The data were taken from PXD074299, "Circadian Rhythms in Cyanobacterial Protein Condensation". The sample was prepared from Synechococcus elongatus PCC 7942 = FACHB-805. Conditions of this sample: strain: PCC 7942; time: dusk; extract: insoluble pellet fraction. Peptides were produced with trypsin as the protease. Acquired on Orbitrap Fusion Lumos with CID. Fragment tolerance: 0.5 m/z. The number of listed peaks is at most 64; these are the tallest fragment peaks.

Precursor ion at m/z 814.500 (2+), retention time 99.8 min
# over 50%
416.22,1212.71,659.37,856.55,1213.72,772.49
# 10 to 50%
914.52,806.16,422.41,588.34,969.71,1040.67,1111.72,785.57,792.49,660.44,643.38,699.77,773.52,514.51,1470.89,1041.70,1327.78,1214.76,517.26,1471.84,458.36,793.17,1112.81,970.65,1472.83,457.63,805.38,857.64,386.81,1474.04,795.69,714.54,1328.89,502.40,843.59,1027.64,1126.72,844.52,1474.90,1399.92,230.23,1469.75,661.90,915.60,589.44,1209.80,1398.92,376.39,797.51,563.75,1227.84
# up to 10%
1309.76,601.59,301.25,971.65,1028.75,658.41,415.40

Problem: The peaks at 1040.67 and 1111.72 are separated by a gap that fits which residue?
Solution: For a gap of 71.05, the match is alanine (A), with residue mass 71.04.

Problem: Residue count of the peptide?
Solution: The peptide is 14 residues long.

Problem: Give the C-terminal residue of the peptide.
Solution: Arginine (R)

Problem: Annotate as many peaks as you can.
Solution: y(4) = 502.40, y(6) +LV = 714.54, y(7) +A = 785.57, y(8) +A = 856.55, y(9) +I = 969.71, y(10) +A = 1040.67, y(11) +A = 1111.72, y(12) +T = 1212.71, y(13) +D = 1327.78, b(1) +(+229.16)-A = 301.25, b(2) +D = 416.22, b(3) +T = 517.26, b(4) +A = 588.34, b(5) +A = 659.37, b(6) +I = 772.49, b(7) +A = 843.59, b(8) +A = 914.52, b(9) +L = 1027.64, b(10) +V = 1126.72, b(11) +T = 1227.84, y(13)-H2O = 1309.76, b(11)-H2O = 1209.80, parent-H2O 2+ = 805.38, b(4) isotope = 589.44, b(5) isotope = 660.44, b(6) isotope = 773.52, y(8) isotope = 857.64, b(8) isotope = 915.60, y(9) isotope = 970.65, b(9) isotope = 1028.75, y(10) isotope = 1041.70, y(11) isotope = 1112.81, y(12) isotope = 1213.72, y(13) isotope = 1328.89

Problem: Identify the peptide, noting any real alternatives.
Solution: (+229.16)-ADTAAIAALVTLLR
Confidence: secure
Other possibilities: none found